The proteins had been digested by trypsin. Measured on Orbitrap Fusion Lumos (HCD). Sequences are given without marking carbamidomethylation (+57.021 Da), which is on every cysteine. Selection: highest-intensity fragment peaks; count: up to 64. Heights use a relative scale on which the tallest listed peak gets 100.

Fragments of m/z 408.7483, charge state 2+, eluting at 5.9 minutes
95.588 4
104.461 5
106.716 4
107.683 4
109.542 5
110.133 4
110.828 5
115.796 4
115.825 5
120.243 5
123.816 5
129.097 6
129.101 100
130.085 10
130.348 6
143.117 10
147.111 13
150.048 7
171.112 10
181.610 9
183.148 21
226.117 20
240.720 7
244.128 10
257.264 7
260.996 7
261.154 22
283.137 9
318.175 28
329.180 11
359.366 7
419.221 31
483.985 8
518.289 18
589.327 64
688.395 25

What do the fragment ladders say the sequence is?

Neutral precursor mass: 815.482 Da, from m/z 408.7483 at charge 2+.

Take water plus a proton (19.018) as the start and read the y series from the C-terminus:
y1 147.111: +128.093 = K
y2 261.154: +114.043 = N
y3 318.175: +57.021 = G
y4 419.221: +101.046 = T
y5 518.289: +99.068 = V
y6 589.327: +71.038 = A
y7 688.395: +99.068 = V
The last y ion falls 128.09 short of MH+, which corresponds to K

Matched to KVAVTGNK, 815.487 Da calc.

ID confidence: high, 99%
Interpreted peaks:
y(1)-H2O+	129.101
y(6)+	589.327
y(4)+	419.221
y(3)+	318.175
y(7)+	688.395
y(2)+	261.154
y(5)+	518.289
y(1)+	147.111
internal AVTG	329.180
y(1)-NH3+	130.085
internal VA	171.112
y(2)-NH3+	244.128
internal VA-CO	143.117